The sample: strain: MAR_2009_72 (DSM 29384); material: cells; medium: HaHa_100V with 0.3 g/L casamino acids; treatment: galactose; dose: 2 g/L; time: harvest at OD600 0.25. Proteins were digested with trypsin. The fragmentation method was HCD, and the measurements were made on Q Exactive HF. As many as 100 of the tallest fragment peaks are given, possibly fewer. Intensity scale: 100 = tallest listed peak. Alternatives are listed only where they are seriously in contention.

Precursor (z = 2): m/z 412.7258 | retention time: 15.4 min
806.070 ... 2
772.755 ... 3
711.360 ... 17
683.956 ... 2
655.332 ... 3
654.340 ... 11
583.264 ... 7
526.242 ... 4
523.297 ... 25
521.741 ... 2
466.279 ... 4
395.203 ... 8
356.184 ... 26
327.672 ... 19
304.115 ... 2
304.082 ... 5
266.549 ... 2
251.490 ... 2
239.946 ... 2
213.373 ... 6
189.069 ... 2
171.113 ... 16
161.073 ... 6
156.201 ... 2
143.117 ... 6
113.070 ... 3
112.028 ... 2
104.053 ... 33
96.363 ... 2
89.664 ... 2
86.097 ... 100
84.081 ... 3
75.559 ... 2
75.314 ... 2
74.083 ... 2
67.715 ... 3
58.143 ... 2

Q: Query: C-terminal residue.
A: Lysine, K.

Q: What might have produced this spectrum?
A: LGMGYRK
Estimated confidence: probable, 95%

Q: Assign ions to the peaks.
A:
ion	m/z
imm(K-17)	84.08
imm(L/I)	86.10
imm(M)	104.05
a2	143.12
int. GM-28	161.07
b2	171.11
int. GM	189.07
y5^2	327.67
y6^2	356.18
y3	466.28
y4	523.30
y5	654.34
y6	711.36

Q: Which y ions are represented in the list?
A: y3, y4, y5 and y6.

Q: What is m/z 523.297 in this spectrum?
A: m/z 523.297 is labelled y4, which refers to the last 4 residues (GYRK), charge 1+.

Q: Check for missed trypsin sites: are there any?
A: The chain stayed uncut after R6, which makes 1.

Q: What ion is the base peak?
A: m/z: 86.097 | Ion: imm(L/I) | Description: the immonium ion of leucine or isoleucine